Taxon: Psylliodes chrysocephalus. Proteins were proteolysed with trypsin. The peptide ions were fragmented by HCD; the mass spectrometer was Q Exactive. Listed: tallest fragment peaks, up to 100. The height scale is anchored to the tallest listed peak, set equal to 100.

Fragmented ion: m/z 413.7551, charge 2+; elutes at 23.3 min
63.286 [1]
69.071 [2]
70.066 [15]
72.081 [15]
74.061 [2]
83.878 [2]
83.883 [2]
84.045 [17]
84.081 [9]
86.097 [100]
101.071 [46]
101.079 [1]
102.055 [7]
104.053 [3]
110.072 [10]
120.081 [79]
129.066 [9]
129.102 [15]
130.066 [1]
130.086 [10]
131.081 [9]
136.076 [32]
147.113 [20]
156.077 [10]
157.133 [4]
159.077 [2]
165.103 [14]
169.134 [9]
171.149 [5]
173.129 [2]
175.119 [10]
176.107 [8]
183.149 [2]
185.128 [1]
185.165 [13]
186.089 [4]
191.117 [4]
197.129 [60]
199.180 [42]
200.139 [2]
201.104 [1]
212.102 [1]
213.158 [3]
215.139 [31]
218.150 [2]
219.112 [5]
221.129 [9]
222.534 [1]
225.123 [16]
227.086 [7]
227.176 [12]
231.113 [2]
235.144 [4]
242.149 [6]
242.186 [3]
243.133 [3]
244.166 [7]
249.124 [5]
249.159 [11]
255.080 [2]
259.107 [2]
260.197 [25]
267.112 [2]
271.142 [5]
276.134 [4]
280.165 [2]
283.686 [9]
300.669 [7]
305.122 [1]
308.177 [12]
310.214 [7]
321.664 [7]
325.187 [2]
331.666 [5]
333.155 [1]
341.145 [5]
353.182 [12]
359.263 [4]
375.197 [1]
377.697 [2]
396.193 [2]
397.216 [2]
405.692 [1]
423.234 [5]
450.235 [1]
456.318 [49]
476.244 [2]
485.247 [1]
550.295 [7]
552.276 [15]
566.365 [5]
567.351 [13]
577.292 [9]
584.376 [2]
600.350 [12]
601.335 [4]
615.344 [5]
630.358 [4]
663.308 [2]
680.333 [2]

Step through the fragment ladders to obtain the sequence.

The 2+ precursor ion, m/z 413.7551, has neutral mass 825.496 Da.

y ions in order from the C-terminus, measured from water plus a proton (19.018):
y1 147.113: +128.095 = K
y2 260.197: +113.084 = L/I
y3 359.263: +99.066 = V
y4 456.318: +97.055 = P
y5 584.376: +128.058 = Q
Difference between MH+ and the last y ion: 242.13 = maybe E + L/I, or K + N; order not shown

The steps fix [242.13]QPVLK, where a mass stands for residues that they leave open. Read L as L or I.

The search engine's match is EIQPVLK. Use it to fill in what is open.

EI accounts for the 242.13 gap (calc. 242.127).
Calculated mass 825.496 Da; observed 825.496 Da.

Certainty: very high, 98%
Assignments: imm P = 70.07, imm V = 72.08, imm E-H2O = 84.05, imm K-NH3 = 84.08, imm L/I = 86.10, imm Q = 101.07, a(1) = 102.06, y(1)-H2O = 129.10, y(1)-NH3 = 130.09, y(1) = 147.11, a(2) = 215.14, b(2)-H2O = 225.12, y(2)-H2O = 242.19, b(2) = 243.13, y(2) = 260.20, int. PVL = 310.21, int. QPV = 325.19, b(3)-H2O = 353.18, y(3) = 359.26, b(4)-H2O = 450.24, y(4) = 456.32, y(5)-NH3 = 567.35, y(5) = 584.38